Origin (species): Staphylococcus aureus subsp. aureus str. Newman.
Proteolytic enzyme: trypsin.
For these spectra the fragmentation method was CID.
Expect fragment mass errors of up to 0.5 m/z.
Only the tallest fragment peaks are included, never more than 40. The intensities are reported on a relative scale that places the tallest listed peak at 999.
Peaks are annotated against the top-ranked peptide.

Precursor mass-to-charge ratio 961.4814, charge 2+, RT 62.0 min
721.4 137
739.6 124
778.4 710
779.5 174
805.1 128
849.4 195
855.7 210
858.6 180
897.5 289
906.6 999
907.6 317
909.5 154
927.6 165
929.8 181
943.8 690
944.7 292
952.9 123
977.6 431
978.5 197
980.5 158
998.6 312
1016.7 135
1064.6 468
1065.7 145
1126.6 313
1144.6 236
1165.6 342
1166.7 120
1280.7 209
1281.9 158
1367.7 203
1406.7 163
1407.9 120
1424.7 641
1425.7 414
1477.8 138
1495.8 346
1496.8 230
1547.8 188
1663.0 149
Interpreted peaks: 721.4: y6, 778.4: y7 +G, 849.4: y8 +A, 906.6: y9 +G, 977.6: y10 +A, 1064.6: y11 +S, 1165.6: y12 +T, 1280.7: y13 +D, 1367.7: y14 +S, 1424.7: y15 +G, 1495.8: y16 +A, 805.1: y17++ +I, 855.7: y18++ +T, 858.6: b9, 1016.7: b11 +SA, 1144.6: b13 +GA, 1547.8: b17, 1406.7: y15-H2O, 1477.8: y16-H2O, 927.6: b10-H2O, 998.6: b11-H2O, 1126.6: b13-H2O, 739.6: b8-H2O or y16-H2O++, 952.9: p-H2O++, 779.5: y7 isotope, 907.6: y9 isotope, 978.5: y10 isotope, 1065.7: y11 isotope, 1166.7: y12 isotope, 1407.9: y15-H2O isotope, 1425.7: y15 isotope, 1496.8: y16 isotope
Top hit: VLTIAGSDTSAGAGM(ox)QADLK - firm
Elemental formula: C79H136N22O31S
Precursor error: +1.0 ppm
Matched intensity: 81%
Bond coverage: 14 of 19
Protein: pyridoxal kinase (thiD, A0A0H3K777)
Residues: 6-25
Protein's organism: Staphylococcus aureus
Precursor neutral mass: 1920.948 Da